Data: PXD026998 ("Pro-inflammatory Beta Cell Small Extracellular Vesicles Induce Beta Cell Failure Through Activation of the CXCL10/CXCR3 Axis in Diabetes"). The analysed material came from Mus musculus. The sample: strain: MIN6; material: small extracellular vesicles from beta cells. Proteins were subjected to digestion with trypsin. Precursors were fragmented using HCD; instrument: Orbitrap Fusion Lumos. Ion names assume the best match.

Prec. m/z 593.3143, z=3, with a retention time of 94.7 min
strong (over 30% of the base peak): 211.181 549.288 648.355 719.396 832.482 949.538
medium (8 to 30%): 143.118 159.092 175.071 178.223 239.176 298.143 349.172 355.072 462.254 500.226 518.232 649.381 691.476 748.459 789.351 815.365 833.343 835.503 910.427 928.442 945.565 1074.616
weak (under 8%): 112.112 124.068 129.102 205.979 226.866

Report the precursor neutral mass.
It is 1776.921 Da, since (m/z − 1.00728) × 3 gives that value.

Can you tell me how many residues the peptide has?
16 residues in total.

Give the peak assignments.
349.17 [y_3]; 462.25 [y_4]; 549.29 [y_5]; 648.36 [y_6]; 719.40 [y_7]; 832.48 [y_8]; 945.57 [y_9]; 1074.62 [y_10]; 129.10 [y_1-H2O]; 298.14 [b_3-H2O]; 815.37 [b_7-H2O]; 928.44 [b_8-H2O]; 175.07 [a_2]; 159.09 [immonium W]

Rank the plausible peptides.
DSITTWEILAVSLSDK
Assignment confidence: 0.99
Also possible: none

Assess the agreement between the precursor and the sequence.
Since the calculated m/z is 593.3121, the error works out to +3.7 ppm.